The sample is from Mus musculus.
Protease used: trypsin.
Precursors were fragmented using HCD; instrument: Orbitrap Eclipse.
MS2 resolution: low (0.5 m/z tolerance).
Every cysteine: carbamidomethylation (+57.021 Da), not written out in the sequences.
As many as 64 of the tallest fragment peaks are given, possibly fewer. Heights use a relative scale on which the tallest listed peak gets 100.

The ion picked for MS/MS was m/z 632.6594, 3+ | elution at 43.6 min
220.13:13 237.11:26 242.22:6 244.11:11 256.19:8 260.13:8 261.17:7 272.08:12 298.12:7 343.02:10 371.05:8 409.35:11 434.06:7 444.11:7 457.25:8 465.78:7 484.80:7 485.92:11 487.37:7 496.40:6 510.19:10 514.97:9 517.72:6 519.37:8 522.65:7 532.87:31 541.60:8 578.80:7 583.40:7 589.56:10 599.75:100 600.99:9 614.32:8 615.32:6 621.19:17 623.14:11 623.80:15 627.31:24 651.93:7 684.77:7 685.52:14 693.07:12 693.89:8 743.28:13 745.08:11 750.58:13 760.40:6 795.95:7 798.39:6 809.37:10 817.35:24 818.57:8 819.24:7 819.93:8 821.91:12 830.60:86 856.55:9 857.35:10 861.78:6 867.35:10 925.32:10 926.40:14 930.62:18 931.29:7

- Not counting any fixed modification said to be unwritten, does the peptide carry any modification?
  The answer is no.

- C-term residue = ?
  Arginine, written R.

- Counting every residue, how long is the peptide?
  16 residues.

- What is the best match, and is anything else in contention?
  - VHCDVQQVLGHLTHPR (0.99)

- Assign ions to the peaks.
  b2 = 237.11, y2 = 272.08, y3 or y7++ = 409.35, y8++ = 465.78, y4 = 510.19, y15+++ = 599.75, y5 = 623.14, y12++ = 693.07, y6-NH3 = 743.28, y13++ = 750.58, y6 = 760.40, y7 = 817.35, y14++ = 830.60, b7 = 867.35, y8 = 930.62

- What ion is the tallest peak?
  m/z 599.75, ion y15+++, the last 15 residues (HCDVQQVLGHLTHPR), charge 3+.

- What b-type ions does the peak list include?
  b2 and b7.

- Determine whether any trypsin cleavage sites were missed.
  Missed cleavages: none.

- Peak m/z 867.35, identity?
  m/z 867.35 is identified as b7, representing the first 7 residues (VHCDVQQ), charge 1+.